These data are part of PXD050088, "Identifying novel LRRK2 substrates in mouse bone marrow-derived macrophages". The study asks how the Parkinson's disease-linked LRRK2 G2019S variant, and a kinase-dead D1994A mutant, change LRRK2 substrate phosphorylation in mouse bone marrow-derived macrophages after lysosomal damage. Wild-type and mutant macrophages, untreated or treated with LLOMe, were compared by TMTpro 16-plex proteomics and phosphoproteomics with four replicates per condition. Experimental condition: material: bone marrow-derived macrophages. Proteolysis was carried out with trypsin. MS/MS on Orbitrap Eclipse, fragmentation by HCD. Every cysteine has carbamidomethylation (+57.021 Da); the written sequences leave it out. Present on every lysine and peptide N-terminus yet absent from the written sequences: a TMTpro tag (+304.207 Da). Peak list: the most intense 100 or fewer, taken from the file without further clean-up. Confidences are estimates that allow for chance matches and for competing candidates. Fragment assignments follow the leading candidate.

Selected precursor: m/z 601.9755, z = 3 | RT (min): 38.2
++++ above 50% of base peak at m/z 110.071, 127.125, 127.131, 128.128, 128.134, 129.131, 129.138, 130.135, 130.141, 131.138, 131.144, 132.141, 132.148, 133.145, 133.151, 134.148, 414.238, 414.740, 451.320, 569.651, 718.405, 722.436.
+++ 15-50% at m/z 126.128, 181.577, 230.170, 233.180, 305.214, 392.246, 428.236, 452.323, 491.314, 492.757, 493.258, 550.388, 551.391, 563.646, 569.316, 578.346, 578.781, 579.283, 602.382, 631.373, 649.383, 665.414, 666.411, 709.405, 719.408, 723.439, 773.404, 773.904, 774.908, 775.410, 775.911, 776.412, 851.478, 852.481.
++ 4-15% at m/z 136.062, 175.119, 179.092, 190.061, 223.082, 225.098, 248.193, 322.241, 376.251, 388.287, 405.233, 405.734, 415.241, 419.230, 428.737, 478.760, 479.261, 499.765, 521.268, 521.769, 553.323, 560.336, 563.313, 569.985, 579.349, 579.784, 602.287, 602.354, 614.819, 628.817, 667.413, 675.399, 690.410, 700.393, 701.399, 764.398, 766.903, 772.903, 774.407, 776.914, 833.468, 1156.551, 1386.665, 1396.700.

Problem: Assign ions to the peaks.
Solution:
Imm-H 110.071
tag reporter 126.128
tag reporter 127.125
tag reporter 127.131
tag reporter 128.128
tag reporter 128.134
tag reporter 129.131
tag reporter 129.138
tag reporter 130.135
tag reporter 130.141
tag reporter 131.138
tag reporter 131.144
tag reporter 132.141
tag reporter 132.148
tag reporter 133.145
tag reporter 133.151
tag reporter 134.148
cleaved tag 305.214
b1 392.246
b6-H3PO4 2+ 428.236
b6-H3PO4 2+ iso1 428.737
y1 451.320
y1 iso1 452.323
b2 491.314
b7-H3PO4 2+ 492.757
b7-H3PO4 2+ iso1 493.258
b8-H3PO4 2+ 521.268
b8-H3PO4 2+ iso1 521.769
y2 550.388
y2 iso1 551.391
b3-H2O 560.336
p-H3PO4 3+ 569.316
p-H3PO4 3+ iso1 569.651
p-H3PO4 3+ iso2 569.985
b3 578.346
b9-H3PO4 2+ 578.781
b9-H3PO4 2+ iso1 579.283
b3 iso1 579.349
b9-H3PO4 2+ iso2 579.784
b4-H2O 631.373
b4 649.383
y3 665.414
b5-H3PO4 718.405
b5-H3PO4 iso1 719.408
y4 722.436
y4 iso1 723.439
y5-H2O 833.468
y5 851.478
y5 iso1 852.481
b9-H3PO4 1156.551

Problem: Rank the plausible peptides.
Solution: SVSAS(ph)HEGDVK
Confidence: confident, 99%

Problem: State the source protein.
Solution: Delta(14)-sterol reductase LBR (Lbr, Q3U9G9), residues 101 to 111.

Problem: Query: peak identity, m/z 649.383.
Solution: The m/z 649.383 peak is b4, meaning the first 4 residues (SVSA), charge 1+.